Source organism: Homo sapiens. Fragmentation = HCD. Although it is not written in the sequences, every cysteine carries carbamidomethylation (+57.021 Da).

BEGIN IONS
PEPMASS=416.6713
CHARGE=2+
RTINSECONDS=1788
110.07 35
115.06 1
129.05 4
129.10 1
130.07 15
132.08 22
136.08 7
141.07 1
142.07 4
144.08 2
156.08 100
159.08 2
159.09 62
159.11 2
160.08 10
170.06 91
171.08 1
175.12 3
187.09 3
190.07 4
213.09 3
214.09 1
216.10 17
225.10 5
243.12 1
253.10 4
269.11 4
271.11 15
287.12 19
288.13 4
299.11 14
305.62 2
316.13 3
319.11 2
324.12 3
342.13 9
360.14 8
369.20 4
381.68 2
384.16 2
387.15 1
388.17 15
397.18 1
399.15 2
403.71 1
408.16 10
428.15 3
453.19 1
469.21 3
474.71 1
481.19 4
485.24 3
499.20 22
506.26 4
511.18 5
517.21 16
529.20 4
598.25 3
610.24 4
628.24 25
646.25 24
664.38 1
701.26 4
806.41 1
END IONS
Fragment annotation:
- y1, 156.08
- y2, 287.12
- y3, 388.17
- y4, 517.21
- y5, 646.25
- b2, 316.13
- y2-H2O, 269.11
- y4-H2O, 499.20
- y5-H2O, 628.24
- b3-NH3, 428.15
- b4-NH3, 529.20
- a2, 288.13
- parent-NH3 2+, 408.16
- int EQ(+0.98)T-H2O, 342.13
- int EQ(+0.98)T, 360.14
- imm H, 110.07
- imm W, 159.09
Proposed peptides: {"WEQ(+0.98)TMH": "confident, 99%"}
PTMs: deamidation on Q3
Formula: C36H49N9O12S
Calculated monoisotopic mass: 831.3221 Da
Error: +7.1 ppm
Share of listed intensity explained: 55%
Bonds covered: 5 of 5
Precursor neutral mass: 831.328 Da
Order not shown by the fragments: none